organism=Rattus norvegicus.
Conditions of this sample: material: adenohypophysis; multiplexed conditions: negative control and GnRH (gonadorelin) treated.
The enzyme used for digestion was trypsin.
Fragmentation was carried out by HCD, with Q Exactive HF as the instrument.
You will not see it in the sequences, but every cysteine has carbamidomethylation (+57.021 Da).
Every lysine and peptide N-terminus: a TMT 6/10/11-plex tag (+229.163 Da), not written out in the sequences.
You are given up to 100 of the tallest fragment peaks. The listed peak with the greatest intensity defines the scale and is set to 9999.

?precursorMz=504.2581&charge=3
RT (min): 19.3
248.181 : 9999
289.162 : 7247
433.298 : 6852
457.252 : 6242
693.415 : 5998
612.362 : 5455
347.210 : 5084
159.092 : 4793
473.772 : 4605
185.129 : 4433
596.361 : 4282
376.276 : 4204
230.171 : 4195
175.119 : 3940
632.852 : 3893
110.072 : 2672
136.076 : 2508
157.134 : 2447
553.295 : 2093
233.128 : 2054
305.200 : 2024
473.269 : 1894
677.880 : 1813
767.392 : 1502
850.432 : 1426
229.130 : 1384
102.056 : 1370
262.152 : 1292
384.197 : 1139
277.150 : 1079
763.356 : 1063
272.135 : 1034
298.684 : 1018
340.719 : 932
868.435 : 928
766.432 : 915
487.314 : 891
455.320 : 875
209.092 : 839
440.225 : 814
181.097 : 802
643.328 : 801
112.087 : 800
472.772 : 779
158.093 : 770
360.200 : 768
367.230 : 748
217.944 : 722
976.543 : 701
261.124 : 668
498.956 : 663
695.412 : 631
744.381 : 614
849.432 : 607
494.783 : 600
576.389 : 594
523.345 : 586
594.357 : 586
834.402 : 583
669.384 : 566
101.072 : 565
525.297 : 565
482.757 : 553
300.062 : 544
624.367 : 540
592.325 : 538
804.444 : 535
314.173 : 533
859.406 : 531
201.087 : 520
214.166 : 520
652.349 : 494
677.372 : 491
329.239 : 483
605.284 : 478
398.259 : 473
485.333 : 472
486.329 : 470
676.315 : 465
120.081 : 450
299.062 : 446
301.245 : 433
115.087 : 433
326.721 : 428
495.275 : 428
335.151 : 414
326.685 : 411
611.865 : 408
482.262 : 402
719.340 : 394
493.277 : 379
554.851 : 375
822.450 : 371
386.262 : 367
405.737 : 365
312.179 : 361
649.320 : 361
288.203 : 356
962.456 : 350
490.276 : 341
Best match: HGEVDTWPGQR
Estimated probability: 99%
Formula: C63[13C]4H100N19[15N]O20 | Calculated mass: 1509.7527 Da | Mass error: -0.2 ppm | Intensity explained: 27% | Bond coverage: 8 of 10 | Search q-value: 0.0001 | From protein: Sterol regulatory element-binding protein 2 (Srebf2, Q3T1I5) | Location: 1060-1070 | Protein's organism: Rattus norvegicus | Measured neutral mass: 1509.752 Da | Order taken from the database: G2-E3, G9-Q10
Peaks accounted for: 175.119 y1 | 360.200 y3 | 457.252 y4 | 229.130 y4++ | 643.328 y5 | 744.381 y6 | 859.406 y7 | 367.230 b1 | 553.295 b3 | 277.150 b3++ | 326.685 b4++ | 767.392 b5 | 384.197 b5++ | 868.435 b6 | 158.093 y1-NH3 | 440.225 y4-NH3 | 850.432 b6-H2O | 525.297 a3 | 101.072 Imm-Q | 102.056 Imm-E | 110.072 Imm-H | 112.087 Imm-R-NH3 | 159.092 Imm-W | 230.171 whole tag